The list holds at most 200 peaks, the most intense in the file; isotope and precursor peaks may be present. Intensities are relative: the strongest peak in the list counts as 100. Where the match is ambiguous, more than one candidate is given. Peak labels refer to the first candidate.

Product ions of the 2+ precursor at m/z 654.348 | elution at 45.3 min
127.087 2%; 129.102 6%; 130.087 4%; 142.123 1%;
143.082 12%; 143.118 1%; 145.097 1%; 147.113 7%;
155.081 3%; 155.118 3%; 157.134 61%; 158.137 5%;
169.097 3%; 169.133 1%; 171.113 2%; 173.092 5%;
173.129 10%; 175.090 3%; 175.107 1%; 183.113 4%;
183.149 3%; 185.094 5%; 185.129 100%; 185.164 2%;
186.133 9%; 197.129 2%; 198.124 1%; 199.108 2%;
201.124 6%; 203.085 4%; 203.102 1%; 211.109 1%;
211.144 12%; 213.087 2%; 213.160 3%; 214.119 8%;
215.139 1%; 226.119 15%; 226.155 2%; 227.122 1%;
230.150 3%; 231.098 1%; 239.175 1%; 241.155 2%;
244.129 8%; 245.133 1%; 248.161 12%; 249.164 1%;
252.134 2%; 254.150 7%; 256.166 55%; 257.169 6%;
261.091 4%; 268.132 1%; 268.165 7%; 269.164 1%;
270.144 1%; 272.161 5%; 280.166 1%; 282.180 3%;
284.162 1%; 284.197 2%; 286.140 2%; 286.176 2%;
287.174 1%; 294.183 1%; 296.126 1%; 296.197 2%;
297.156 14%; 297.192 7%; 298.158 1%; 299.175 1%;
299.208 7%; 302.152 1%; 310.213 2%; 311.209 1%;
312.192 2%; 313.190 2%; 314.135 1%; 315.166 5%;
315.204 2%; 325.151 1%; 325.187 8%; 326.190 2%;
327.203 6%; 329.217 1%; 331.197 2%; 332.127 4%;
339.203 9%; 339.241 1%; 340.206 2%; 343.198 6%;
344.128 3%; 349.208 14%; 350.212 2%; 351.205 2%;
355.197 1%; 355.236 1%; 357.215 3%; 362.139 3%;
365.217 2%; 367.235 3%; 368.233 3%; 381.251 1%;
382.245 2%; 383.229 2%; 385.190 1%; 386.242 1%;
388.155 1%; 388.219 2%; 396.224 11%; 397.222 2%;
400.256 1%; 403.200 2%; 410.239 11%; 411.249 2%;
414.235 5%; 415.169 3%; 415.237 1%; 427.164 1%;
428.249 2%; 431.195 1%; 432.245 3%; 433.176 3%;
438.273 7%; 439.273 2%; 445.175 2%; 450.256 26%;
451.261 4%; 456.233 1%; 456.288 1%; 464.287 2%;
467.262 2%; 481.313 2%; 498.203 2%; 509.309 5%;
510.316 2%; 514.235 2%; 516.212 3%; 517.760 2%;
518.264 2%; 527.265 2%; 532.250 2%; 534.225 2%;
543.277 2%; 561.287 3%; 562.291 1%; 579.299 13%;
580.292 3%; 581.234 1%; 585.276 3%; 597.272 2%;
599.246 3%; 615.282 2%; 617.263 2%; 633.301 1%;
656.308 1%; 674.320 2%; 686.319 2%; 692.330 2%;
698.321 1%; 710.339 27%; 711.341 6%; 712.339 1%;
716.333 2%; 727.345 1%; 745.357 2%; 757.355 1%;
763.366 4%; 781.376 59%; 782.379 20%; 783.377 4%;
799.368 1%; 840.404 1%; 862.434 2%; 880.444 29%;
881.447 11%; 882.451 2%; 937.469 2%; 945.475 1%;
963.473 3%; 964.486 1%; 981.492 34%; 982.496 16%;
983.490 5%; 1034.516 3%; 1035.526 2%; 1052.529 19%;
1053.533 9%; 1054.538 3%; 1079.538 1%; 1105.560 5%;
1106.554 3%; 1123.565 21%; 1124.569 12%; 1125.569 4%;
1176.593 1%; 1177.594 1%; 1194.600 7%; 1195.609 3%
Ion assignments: 129.102 y1-18, 130.087 y1-17, 143.082 int. AA, 143.118 int. VA-28, 145.097 int. AT-28, 147.113 y1, 155.081 int. AT-18, 157.134 a2, 158.137 a2 isotope, 171.113 int. VA, 173.092 int. AT, 173.129 int. TV-28, 175.090 int. AM-28, 175.107 int. TT-28, 183.113 int. TV-18, 185.094 int. TT-18, 185.129 b2, 186.133 b2 isotope, 201.124 int. TV, 203.085 int. AM, 203.102 int. TT, 213.087 int. ET-18, 214.119 int. AAA, 226.119 int. AAT-18, 227.122 int. AAT-18 isotope, 230.150 y2-18, 231.098 int. ET, 244.129 int. AAT, 245.133 int. AAT isotope, 248.161 y2, 249.164 y2 isotope, 254.150 int. ATV-18, 256.166 b3, 257.169 b3 isotope, 261.091 int. ME, 272.161 int. ATV, 299.208 a4, 302.152 int. VAM, 315.166 int. AAAT, 327.203 b4, 331.197 y3-18, 332.127 int. AME, 343.198 int. AATV, 344.128 int. MET-18, 349.208 y3, 350.212 y3 isotope, 362.139 int. MET, 400.256 a5, 403.200 int. TVAM, 410.239 b5-18, 428.249 b5, 431.195 int. VAME, 432.245 y4-18, 433.176 int. AMET, 450.256 y4, 451.261 y4 isotope, 509.309 b6-18, 510.316 b6-18 isotope, 517.760 y10-18(2+), 518.264 y10-18(2+) isotope, 561.287 y5-18, 562.291 y5-18 isotope, 579.299 y5, 692.330 y6-18, 710.339 y6, 711.341 y6 isotope, 712.339 y6 2nd isotope, 763.366 y7-18, 781.376 y7, 782.379 y7 isotope, 783.377 y7 2nd isotope, 862.434 y8-18, 880.444 y8, 881.447 y8 isotope, 882.451 y8 2nd isotope, 963.473 y9-18, 981.492 y9, 982.496 y9 isotope, 983.490 y9 2nd isotope, 1034.516 y10-18, 1035.526 y10-18 isotope, 1052.529 y10, 1053.533 y10 isotope, 1054.538 y10 2nd isotope, 1105.560 y11-18, 1106.554 y11-18 isotope, 1123.565 y11, 1124.569 y11 isotope, 1125.569 y11 2nd isotope, 1176.593 y12-18, 1177.594 y12-18 isotope, 1194.600 y12, 1195.609 y12 isotope
Shortlist:
1) LAAATVAMETTTK - confident
PTMs: none; Molecular formula: C55H98N14O20S; Calculated mass: 1306.6803 Da; Share of listed intensity explained: 77%; Bond coverage: 12 of 12; Observed mass: 1306.681 Da; Order not shown by the fragments: none

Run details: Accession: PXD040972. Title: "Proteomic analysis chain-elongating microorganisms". Protein digestion was performed with trypsin. The peptide ions were fragmented by HCD; the mass spectrometer was Q Exactive.